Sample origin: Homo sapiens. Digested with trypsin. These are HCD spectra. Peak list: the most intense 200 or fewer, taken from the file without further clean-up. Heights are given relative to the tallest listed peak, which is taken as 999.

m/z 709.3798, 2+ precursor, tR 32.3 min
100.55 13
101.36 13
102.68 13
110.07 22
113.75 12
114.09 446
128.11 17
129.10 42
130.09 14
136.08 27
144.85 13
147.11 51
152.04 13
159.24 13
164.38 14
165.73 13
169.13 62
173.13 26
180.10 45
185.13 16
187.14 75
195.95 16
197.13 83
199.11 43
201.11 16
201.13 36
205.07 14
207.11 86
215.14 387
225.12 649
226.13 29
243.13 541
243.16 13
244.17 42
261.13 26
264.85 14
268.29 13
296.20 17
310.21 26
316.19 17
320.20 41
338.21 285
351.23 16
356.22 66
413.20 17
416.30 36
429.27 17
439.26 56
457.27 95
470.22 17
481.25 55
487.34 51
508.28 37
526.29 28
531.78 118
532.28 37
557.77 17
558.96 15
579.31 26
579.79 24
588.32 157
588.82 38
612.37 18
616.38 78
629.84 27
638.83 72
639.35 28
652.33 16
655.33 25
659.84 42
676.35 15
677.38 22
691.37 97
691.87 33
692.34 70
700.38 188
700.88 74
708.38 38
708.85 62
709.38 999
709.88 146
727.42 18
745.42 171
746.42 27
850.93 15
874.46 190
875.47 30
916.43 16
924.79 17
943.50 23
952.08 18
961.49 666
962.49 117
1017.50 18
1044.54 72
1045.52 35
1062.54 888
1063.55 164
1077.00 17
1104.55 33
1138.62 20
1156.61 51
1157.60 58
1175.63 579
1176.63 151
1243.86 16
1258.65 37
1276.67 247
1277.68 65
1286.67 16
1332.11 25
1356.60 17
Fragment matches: 114.09 -> a1, 129.10 -> y1-H2O, 130.09 -> y1-NH3, 147.11 -> y1, 215.14 -> a2, 225.12 -> b2-H2O, 226.13 -> b2-H2O isotope, 243.13 -> b2, 316.19 -> int TLT, 338.21 -> b3-H2O, 356.22 -> b3, 416.30 -> y3, 429.27 -> a4, 439.26 -> b4-H2O, 457.27 -> b4, 481.25 -> y8++, 487.34 -> y4, 526.29 -> b5-H2O, 531.78 -> y9++, 532.28 -> y9++ isotope, 579.31 -> y10-H2O++, 588.32 -> y10++, 588.82 -> y10++ isotope, 616.38 -> y5, 629.84 -> y11-H2O++, 655.33 -> b6-H2O, 700.38 -> precursor-H2O++, 700.88 -> precursor-H2O++ isotope, 709.38 -> precursor++, 709.88 -> precursor++ isotope, 745.42 -> y6, 746.42 -> y6 isotope, 874.46 -> y7, 875.47 -> y7 isotope, 961.49 -> y8, 962.49 -> y8 isotope, 1044.54 -> y9-H2O, 1045.52 -> y9-NH3, 1062.54 -> y9, 1063.55 -> y9 isotope, 1175.63 -> y10, 1176.63 -> y10 isotope, 1258.65 -> y11-H2O, 1276.67 -> y11, 1277.68 -> y11 isotope
Ranked matches:
  (ac)-VTLTSEEEARLK (near certain, 99%)
PTMs: acetylation on the N-terminus
Chemical formula: C60H104N16O23
Precursor error: -0.7 ppm
Share of listed intensity explained: 81%
Bonds covered: 10 of 11
Measured neutral mass: 1416.745 Da
Residues the ladder does not order: R10-L11